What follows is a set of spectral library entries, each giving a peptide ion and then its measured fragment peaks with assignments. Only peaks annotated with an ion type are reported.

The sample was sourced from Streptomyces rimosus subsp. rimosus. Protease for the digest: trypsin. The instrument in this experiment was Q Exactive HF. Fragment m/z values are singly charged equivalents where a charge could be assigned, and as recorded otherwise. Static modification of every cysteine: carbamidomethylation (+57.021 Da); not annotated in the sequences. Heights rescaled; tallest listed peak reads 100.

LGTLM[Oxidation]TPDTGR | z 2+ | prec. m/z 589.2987
86.097 48 Imm-L/I
112.086 13 Imm-R-NH3
143.118 8 a2
158.093 27 y1-NH3
171.113 15 b2
175.119 100 y1
254.150 13 b3-H2O
272.163 20 b3
333.189 17 y3
415.185 7 TPDT internal
545.266 38 y5
646.313 26 y6
729.351 17 y7-CH4SO
793.350 18 y7
ID confidence: high

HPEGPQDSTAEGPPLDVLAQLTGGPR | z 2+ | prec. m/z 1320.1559
235.120 39 b2
272.172 3 y2
341.147 4 PQD internal
346.152 71 b3-H2O
364.163 5 b3
386.215 5 y4
403.177 4 b4-H2O
421.186 5 b4
487.268 9 y5
600.349 4 y6
624.270 5 PEGPQD internal
728.415 7 y7
743.313 14 b7-H2O
761.331 7 b7
799.448 11 y8
912.539 4 y9
1011.602 34 y10
1126.632 5 y11
1131.481 5 b11-H2O
1149.481 11 b11
1188.504 2 b12-H2O
1203.116 6 y24 2+
1206.512 4 b12
1242.632 6 y25-H2O 2+
1336.770 9 y13
1433.813 27 y14
1490.840 61 y15
1619.861 12 y16
1690.916 17 y17
1791.960 7 y18
1878.999 47 y19
1994.034 8 y20
2219.127 6 y22
2276.165 100 y23
2388.206 3 y24-NH3
2405.197 14 y24
ID confidence: high